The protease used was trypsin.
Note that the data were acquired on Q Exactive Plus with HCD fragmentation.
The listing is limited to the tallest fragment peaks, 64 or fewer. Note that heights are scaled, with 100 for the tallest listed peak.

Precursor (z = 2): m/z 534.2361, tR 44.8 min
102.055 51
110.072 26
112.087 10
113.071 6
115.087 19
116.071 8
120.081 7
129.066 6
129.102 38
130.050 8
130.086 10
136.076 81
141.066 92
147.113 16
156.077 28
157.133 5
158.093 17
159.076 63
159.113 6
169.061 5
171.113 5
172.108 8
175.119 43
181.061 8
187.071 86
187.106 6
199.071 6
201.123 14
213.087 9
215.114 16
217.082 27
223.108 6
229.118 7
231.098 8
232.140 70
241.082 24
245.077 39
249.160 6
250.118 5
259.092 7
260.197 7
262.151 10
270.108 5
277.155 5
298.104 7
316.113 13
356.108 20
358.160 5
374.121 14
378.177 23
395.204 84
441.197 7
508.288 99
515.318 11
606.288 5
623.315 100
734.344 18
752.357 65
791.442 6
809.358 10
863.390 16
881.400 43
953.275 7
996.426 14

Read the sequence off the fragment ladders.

The precursor ion (m/z 534.2361, charge 2+) has a neutral mass of 1066.458 Da.

Reading from the C-terminal end, the y series starts at water plus a proton (19.018):
y1 175.119: +156.101 = R
y2 232.140: +57.021 = G
y3 395.204: +163.064 = Y
y4 508.288: +113.084 = L/I
y5 623.315: +115.027 = D
y6 752.357: +129.042 = E
y7 881.400: +129.043 = E
y8 996.426: +115.026 = D
Step from the final y ion to the whole peptide (MH+): 71.04 = A

b ladder from the N-terminus, baseline proton = 1.007:
b? 187.071: +186.064 = tentatively W, or A + D, or E + G, order unknown
b? 316.113: +129.042 = E

Sequence matched: ADEEDLYGR (theoretical mass 1066.457 Da). The ladders do not distinguish L from I.

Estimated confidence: secure
Assignments:
623.315: y5
508.288: y4
187.071: b2
395.204: y3
136.076: immonium Y
232.140: y2
752.357: y6
159.076: a2
102.055: immonium E
175.119: y1
881.400: y7
245.077: int DE
217.082: int DE-CO
241.082: int EE-H2O
378.177: y3-NH3
356.108: int DEE-H2O
734.344: y6-H2O
158.093: y1-NH3
215.114: y2-NH3
863.390: y7-H2O
201.123: int DL-CO
374.121: int DEE
996.426: y8
316.113: b3
112.087: immonium R-NH3
231.098: int EE-CO
229.118: int DL
298.104: b3-H2O
259.092: int EE
249.160: int LY-CO
358.160: int EDL
606.288: y5-NH3
277.155: int LY
169.061: b2-H2O